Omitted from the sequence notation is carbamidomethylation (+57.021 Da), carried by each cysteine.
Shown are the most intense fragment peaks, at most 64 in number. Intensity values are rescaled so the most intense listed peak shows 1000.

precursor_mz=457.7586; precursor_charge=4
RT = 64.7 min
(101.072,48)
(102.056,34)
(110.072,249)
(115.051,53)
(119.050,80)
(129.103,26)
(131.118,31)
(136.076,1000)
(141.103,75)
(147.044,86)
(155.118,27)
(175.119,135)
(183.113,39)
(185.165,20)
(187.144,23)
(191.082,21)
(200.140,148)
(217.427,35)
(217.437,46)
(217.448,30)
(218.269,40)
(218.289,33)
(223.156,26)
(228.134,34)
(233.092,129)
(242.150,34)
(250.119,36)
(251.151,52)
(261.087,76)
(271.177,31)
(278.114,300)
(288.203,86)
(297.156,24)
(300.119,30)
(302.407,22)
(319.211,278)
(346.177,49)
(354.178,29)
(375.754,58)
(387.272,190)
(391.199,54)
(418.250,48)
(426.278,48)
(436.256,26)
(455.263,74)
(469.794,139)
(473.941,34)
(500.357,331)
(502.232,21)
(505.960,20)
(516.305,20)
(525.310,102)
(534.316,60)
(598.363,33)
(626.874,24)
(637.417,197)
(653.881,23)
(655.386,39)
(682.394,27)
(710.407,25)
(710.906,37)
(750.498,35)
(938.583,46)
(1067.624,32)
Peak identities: y1 +R = 175.119, y2 +L = 288.203, y3 +V = 387.272, y4 +L = 500.357, y5 +H = 637.417, y5++ = 319.211, y6 +L = 750.498, y6++ = 375.754, y7++ +T = 426.278, y8 +S = 938.583, y8++ = 469.794, y9 +E = 1067.624, y9++ = 534.316, y10++ +K[+114.0429] = 655.386, b2 +YN = 278.114, b3 +I = 391.199, y2-NH3 = 271.177, y9-H2O++ = 525.310, y11-H2O++ = 710.407, y11-NH3++ = 710.906, b2-NH3 = 261.087, b4-NH3 = 502.232, a2 = 250.119, internal-NI-CO = 200.140, internal-LH-CO = 223.156, internal-NI = 228.134, internal-IQ = 242.150, internal-LH = 251.151, immonium Q = 101.072, immonium E = 102.056, immonium H = 110.072, immonium Y = 136.076
Leading candidate: YNIQK[+114.0429]ESTLHLVLR - firm, 99%
Modified residues: a diglycine remnant of ubiquitin on K5
Calculated mass: 1827.0003 Da
Mass error: +2.7 ppm
Matched intensity: 76%
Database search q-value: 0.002
Order not fixed by the main ion series: Y1-N2

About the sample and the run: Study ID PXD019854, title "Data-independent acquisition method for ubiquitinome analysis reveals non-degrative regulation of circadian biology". Sample origin: Homo sapiens. Sample conditions: strain: U2OS; material: cells; treatment: MG132 (proteasome inhibitor); dose: 10 µM; time: 4 h; medium: DMEM with 10% fetal bovine serum; extract: diGly (K-ε-GG) antibody enrichment; fraction: pool P2. Protease used: trypsin. Precursors were fragmented using HCD; instrument: Q Exactive.